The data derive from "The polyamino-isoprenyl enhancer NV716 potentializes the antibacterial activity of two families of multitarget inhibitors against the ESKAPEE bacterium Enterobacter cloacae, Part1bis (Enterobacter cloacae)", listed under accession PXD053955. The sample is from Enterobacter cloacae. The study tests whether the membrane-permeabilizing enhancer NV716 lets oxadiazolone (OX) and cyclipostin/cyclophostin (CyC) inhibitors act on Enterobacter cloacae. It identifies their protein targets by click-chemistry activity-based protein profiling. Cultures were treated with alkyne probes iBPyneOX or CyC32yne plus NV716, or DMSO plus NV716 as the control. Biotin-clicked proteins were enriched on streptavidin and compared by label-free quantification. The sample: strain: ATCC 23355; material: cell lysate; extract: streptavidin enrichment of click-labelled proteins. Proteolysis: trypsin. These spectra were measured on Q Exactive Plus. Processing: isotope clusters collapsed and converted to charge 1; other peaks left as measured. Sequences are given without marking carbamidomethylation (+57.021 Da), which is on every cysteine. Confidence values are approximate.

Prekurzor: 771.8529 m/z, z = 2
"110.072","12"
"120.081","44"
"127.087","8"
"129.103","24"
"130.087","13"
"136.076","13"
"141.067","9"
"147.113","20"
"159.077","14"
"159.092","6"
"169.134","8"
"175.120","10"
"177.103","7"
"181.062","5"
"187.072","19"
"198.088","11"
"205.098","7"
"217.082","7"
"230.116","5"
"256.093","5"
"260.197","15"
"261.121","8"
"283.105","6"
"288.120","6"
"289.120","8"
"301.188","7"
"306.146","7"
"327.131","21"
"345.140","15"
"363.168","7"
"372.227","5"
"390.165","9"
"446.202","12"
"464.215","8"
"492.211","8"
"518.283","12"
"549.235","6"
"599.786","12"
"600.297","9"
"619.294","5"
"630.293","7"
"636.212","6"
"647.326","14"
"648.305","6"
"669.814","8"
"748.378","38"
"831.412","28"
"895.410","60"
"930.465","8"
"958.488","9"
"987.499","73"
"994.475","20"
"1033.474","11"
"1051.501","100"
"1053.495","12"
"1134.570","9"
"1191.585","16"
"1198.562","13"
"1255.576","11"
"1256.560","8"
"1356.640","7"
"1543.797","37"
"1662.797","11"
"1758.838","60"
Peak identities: y1 = 147.113, y2 = 260.197, y4 = 518.283, y5 = 647.326, y6 = 748.378, y7 = 895.410, y8 = 994.475, y9 = 1051.501, y10 = 1198.562, y10++ = 599.786, y11 = 1255.576, y12 = 1356.640, b2 = 187.072, b3 = 288.120, b4 = 345.140, b5 = 492.211, b6 = 549.235, b7 = 648.305, y1-H2O = 129.103, y1-NH3 = 130.087, y7-CH4SO = 831.412, y9-CH4SO = 987.499, y10-CH4SO = 1134.570, y11-CH4SO = 1191.585, y11-H2O++ = 619.294, y12-H2O++ = 669.814, b4-H2O = 327.131, b7-H2O = 630.293, a2 = 159.077, a5 = 464.215, int(GF-CO) = 177.103, int(GF) = 205.098, int(DT) = 217.082, int(TGF) = 306.146, int(TGFG) = 363.168, imm F = 120.081
Leading candidate: ADTGFGVM[Oxidation]TEEELK, high
Modifications: oxidation on M8
Error: -0.4 ppm
Observed mass: 1541.691 Da
Residues the ladder does not order: A1-D2